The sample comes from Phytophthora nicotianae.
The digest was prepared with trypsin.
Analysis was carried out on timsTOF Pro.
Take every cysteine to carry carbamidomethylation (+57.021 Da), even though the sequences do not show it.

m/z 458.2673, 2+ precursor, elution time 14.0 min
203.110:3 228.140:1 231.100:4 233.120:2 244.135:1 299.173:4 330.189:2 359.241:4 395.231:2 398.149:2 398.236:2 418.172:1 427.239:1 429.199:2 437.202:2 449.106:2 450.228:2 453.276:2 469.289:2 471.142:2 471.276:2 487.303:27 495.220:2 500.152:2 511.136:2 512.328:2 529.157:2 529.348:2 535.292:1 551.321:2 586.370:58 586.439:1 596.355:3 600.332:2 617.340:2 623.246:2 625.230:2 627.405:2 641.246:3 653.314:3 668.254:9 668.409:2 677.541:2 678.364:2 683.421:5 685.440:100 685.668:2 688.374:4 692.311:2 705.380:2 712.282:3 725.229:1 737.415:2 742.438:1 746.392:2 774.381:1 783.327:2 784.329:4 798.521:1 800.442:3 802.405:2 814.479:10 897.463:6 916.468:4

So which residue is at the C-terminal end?
Arginine [R].

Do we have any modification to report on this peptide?
The answer is no.

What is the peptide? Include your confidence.
TEVVQALR (confidence 0.98)

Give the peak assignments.
231.100	b2
299.173	internal VQA
359.241	y3
469.289	y4-H2O
487.303	y4
586.370	y5
668.409	y6-NH3
685.440	y6
814.479	y7

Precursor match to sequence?
Taking 458.2665 as the calculated m/z, the error equals +1.7 ppm.

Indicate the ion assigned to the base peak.
The signal at m/z 685.440 is annotated y6: the last 6 residues (VVQALR), charge 1+.

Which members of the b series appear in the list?
b2.